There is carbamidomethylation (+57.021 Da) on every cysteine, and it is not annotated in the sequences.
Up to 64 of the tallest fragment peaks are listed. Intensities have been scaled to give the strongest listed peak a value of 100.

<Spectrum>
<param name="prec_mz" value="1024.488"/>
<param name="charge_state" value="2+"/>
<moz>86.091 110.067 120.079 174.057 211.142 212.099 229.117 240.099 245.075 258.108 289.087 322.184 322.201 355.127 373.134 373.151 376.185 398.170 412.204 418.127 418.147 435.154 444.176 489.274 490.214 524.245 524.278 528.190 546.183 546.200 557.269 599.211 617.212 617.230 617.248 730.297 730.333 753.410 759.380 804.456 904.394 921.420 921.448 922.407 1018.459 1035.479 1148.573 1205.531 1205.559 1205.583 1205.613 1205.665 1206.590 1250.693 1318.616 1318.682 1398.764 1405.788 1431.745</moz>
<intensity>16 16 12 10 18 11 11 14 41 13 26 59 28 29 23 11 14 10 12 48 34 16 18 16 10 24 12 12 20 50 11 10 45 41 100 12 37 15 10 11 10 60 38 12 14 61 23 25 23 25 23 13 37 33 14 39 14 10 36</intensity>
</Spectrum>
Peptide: (+42.01)-MDEQALLGLNPNADSDFR
Confidence: firm
Intensity explained: 35%
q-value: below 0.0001
Protein's organism: Homo sapiens
Peak labels: 322.184 y2; 524.245 y4; 921.420 y8; 1205.559 y11; 1318.616 y12; 1431.745 y13; 174.057 b1; 289.087 b2; 418.127 b3; 546.183 b4; 617.230 b5; 730.297 b6; 904.394 y8-17; 599.211 b5-18; 1206.590 b11-18; 355.127 int(DEQ-18); 373.134 int(DEQ); 120.079 imm(F)

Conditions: The biological material was derived from Homo sapiens. Protease used: trypsin. The instrument was TripleTOF 5600.